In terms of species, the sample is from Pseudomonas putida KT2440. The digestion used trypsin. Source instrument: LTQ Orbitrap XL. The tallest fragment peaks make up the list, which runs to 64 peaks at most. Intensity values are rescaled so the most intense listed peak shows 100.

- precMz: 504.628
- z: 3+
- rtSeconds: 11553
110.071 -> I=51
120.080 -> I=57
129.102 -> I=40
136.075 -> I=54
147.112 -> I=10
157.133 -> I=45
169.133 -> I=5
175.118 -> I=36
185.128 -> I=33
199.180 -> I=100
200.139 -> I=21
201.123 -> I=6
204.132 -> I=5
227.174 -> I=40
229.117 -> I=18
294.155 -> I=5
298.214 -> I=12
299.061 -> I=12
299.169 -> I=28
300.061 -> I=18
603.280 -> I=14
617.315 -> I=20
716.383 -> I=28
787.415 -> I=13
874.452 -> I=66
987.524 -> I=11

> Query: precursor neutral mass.
It comes to 1510.862 Da, via (m/z − 1.00728) × 3.

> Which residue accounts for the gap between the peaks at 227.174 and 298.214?
The distance between the peaks is 71.040, which fits the residue mass of alanine (A), 71.037.

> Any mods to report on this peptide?
No, none.

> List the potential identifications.
IIALNLSAVFHGTR
P(correct): 99%

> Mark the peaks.
imm(H) at 110.07, imm(F) at 120.08, int IA-CO at 157.13, y1 at 175.12, int IA at 185.13, a2 at 199.18, int LS at 201.12, b2 at 227.17, b3 at 298.21, int ALN at 299.17, y5 at 617.32, y6 at 716.38, y7 at 787.42, y8 at 874.45, y9 at 987.52